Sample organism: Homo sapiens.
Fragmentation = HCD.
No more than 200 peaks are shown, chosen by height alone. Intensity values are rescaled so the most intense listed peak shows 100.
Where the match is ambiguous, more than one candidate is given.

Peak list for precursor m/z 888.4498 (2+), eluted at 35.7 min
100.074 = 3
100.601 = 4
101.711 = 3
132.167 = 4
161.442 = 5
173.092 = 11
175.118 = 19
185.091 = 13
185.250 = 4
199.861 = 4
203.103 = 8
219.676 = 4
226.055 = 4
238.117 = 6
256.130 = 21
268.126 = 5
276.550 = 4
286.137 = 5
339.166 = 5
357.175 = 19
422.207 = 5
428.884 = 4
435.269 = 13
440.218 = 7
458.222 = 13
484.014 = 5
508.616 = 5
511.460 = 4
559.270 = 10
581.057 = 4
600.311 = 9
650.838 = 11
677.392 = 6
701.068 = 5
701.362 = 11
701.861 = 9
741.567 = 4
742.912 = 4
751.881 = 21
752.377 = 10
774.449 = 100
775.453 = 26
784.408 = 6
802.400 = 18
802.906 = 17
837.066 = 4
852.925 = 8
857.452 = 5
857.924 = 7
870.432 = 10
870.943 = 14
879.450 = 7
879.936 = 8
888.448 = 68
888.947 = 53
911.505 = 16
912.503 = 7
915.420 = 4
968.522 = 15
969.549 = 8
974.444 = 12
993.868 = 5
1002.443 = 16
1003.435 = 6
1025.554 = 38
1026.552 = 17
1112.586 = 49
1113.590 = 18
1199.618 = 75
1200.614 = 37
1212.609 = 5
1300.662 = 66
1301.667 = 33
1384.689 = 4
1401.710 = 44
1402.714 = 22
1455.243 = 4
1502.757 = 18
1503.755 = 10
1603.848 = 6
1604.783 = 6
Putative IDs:
#1 ATTTTTSSGGHPLEFLR (prob. 99%)
Modified residues: none
Precursor error: +0.0 ppm
Matched intensity: 83%
Bonds covered: 14 of 16
Order taken from the database: L13-E14, F15-L16
What each peak is: b2 (173.092) | y1 (175.118) | int TT-H2O (185.091) | int TT (203.103) | b3-H2O (256.130) | b4-H2O (357.175) | y3 (435.269) | b5-H2O (458.222) | b6-H2O (559.270) | y11++ (600.311) | y12++ (650.838) | y5 (677.392) | y13++ (701.362) | y13++ M+1 (701.861) | y14++ (751.881) | y14++ M+1 (752.377) | y6 (774.449) | y6 M+1 (775.453) | y15++ (802.400) | y15++ M+1 (802.906) | y16++ (852.925) | precursor-H2O++ (879.450) | precursor-NH3++ (879.936) | precursor++ (888.448) | precursor++ M+1 (888.947) | y7 (911.505) | y7 M+1 (912.503) | y8 (968.522) | b11 (1002.443) | y9 (1025.554) | y9 M+1 (1026.552) | y10 (1112.586) | y10 M+1 (1113.590) | y11 (1199.618) | y11 M+1 (1200.614) | y12 (1300.662) | y12 M+1 (1301.667) | y13-NH3 (1384.689) | y13 (1401.710) | y13 M+1 (1402.714) | y14 (1502.757) | y14 M+1 (1503.755)